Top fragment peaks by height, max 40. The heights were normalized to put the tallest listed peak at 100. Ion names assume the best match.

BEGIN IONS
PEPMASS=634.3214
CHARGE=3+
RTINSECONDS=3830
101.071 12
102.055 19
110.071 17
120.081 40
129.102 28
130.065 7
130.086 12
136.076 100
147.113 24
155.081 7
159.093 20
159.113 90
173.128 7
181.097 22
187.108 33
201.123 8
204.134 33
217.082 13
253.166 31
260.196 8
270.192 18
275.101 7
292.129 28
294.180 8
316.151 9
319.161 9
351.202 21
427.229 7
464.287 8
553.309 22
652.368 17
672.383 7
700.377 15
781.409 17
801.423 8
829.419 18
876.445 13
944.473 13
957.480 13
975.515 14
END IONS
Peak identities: Q immonium at 101.07, E immonium at 102.06, F immonium at 120.08, y1-18 at 129.10, y1-17 at 130.09, Y immonium at 136.08, y1 at 147.11, internal-PG at 155.08, internal-ES at 217.08, b2-17 at 253.17, b2 at 270.19, internal-QY at 292.13, y2 at 294.18, y3 at 351.20, y4 at 464.29, b5 at 553.31, y6 at 652.37, a6 at 672.38, b6 at 700.38, y7 at 781.41, a7 at 801.42, b7 at 829.42, y8 at 944.47, b8 at 957.48
Top hit: IRPGEFEQYESTIGFK (99%)
Elemental formula: C87H129N21O27 | Monoisotopic mass: 1899.9367 Da | Error: +3.0 ppm | Share of listed intensity explained: 62% | Bond coverage: 11 of 15 | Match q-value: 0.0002 | Order not fixed by the main ion series: I1-R2, P3-E5, S11-T12

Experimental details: The sample was sourced from Drosophila melanogaster. Proteolytic enzyme: trypsin. For these measurements the instrument was Q Exactive and fragmentation was done by HCD.